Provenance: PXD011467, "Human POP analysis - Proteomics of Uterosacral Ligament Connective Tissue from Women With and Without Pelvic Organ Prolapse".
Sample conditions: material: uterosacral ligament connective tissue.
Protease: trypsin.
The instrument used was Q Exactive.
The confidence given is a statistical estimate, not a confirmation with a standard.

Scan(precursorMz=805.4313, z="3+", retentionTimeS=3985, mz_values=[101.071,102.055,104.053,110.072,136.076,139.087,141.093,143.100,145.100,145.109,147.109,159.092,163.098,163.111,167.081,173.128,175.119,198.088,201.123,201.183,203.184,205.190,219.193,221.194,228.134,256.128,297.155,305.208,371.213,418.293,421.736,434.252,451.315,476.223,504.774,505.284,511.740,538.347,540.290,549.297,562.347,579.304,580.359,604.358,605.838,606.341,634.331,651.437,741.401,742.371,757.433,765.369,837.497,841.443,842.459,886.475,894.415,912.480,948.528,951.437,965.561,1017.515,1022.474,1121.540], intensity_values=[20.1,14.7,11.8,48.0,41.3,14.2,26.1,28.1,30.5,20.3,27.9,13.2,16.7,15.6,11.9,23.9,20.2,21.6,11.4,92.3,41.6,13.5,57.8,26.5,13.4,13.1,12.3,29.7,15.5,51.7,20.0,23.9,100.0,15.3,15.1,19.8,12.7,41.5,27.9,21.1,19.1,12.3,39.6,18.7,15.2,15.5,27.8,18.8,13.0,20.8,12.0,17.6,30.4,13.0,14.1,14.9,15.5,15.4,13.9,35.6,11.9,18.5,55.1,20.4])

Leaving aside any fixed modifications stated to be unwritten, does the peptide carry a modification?
Modified: yes (an iTRAQ 8-plex tag on the N-terminus, deamidation on Q1 and an iTRAQ 8-plex tag on K17).

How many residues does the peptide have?
Residues: 17.

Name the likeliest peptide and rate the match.
1. [iTRAQ8plex]-Q[Deamidated]AEMEGAVQSIQGELSK[iTRAQ8plex]	99%

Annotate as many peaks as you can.
imm. Q 101.07 | imm. E 102.06 | imm. M 104.05 | int. GAV 228.13 | cleaved tag 305.21 | b1 434.25 | y1 451.32 | b2 505.28 | y2 538.35 | a3 606.34 | b3 634.33 | y3 651.44 | b4 765.37 | y5 837.50 | b5 894.42 | y6-NH3 948.53 | b6 951.44 | y6 965.56 | b7 1022.47 | b8 1121.54

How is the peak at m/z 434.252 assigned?
m/z 434.252, ion b1, the first residue (Q), charge 1+.

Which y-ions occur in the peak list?
y1, y2, y3, y5 and y6.

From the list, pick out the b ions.
b1, b2, b3, b4, b5, b6, b7 and b8.